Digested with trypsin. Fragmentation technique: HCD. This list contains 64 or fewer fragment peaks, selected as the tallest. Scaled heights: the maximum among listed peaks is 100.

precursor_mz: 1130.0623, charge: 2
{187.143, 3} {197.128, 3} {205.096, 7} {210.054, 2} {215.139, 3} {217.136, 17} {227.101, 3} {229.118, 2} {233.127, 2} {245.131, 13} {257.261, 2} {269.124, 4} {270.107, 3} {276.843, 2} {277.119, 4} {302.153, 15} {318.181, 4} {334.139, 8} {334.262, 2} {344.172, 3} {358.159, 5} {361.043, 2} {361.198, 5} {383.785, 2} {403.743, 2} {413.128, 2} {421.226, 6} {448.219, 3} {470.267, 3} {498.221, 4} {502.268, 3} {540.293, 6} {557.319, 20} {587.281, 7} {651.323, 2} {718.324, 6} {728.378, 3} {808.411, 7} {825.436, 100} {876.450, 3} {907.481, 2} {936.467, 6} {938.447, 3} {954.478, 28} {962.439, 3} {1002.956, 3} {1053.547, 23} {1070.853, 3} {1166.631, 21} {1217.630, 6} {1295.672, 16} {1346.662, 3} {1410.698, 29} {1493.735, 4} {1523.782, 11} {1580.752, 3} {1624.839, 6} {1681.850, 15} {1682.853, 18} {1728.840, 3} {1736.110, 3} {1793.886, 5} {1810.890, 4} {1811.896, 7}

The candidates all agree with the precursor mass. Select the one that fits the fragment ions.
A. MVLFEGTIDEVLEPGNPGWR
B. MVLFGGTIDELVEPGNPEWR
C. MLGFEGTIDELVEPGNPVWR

C, namely MLGFEGTIDELVEPGNPVWR. Matched ions (b and y): 1 for A, 1 for B and 15 for C.

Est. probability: 99%
Matched peaks: {"187.143": "int(TI-CO)", "197.128": "int(PV)", "205.096": "int(GF)", "215.139": "int(TI)", "217.136": "a2", "227.101": "int(EP)", "229.118": "int(ID)", "245.131": "b2", "269.124": "int(PGN)", "277.119": "int(FE)", "302.153": "b3", "318.181": "int(LGF)", "334.139": "int(GFE)", "344.172": "y2-NH3", "358.159": "int(IDE)", "361.198": "y2", "540.293": "y4-NH3", "557.319": "y4", "651.323": "int(PGNPVW)", "718.324": "b7-H2O", "728.378": "y6", "808.411": "y7-NH3", "825.436": "y7", "936.467": "y8-H2O", "954.478": "y8", "1053.547": "y9", "1166.631": "y10", "1295.672": "y11", "1410.698": "y12", "1523.782": "y13", "1624.839": "y14", "1681.850": "y15", "1682.853": "y15 iso1", "1810.890": "y16", "1811.896": "y16 iso1"}